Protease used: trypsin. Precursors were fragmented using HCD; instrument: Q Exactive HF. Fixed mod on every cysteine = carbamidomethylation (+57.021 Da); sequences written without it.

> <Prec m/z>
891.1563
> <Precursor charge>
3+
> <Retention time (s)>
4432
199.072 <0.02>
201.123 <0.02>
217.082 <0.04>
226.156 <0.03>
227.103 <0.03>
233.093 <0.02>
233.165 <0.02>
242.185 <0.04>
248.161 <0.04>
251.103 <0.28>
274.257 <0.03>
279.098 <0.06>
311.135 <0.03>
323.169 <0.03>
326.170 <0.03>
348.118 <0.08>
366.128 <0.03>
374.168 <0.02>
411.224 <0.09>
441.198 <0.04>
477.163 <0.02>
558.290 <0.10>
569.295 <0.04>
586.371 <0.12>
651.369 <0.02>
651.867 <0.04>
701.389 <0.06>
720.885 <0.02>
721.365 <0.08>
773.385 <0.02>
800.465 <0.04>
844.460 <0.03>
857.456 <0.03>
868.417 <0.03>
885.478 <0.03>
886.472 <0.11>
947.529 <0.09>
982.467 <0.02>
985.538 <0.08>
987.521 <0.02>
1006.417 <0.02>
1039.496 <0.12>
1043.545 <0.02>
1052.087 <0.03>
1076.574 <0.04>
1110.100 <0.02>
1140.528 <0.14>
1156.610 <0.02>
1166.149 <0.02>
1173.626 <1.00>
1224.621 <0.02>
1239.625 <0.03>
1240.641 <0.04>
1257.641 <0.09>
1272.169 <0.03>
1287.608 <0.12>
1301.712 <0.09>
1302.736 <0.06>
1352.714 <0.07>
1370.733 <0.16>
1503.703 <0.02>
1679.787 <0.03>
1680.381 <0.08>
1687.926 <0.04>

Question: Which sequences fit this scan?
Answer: KPDIDGFLVGGASLKPEFVDIINAR (0.99)

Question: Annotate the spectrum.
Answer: 201.123 (internal SL), 226.156 (b2), 227.103 (internal PE), 242.185 (internal LK), 323.169 (b3-H2O), 326.170 (internal PDI), 441.198 (internal PDID), 569.295 (b5), 586.371 (y5), 651.369 (y11++), 651.867 (y11++ M+1), 701.389 (y6), 773.385 (b7), 800.465 (y7), 885.478 (prec-NH3+++), 886.472 (b8), 947.529 (y8), 985.538 (b9), 1043.545 (b20++), 1052.087 (y20++), 1076.574 (y9), 1156.610 (b22++), 1166.149 (y22++), 1173.626 (y10), 1239.625 (b13-H2O), 1240.641 (b13-NH3), 1257.641 (b13), 1272.169 (y24++), 1301.712 (y11), 1352.714 (b14-H2O), 1370.733 (b14)
Likely also present: DYSEFTGNFYFYTK/2 at m/z 891.39, with 248.161 (y2), 279.098 (b2), 366.128 (b3), 411.224 (y3), 558.290 (y4), 982.467 (y7), 1039.496 (y8), 1287.608 (y10)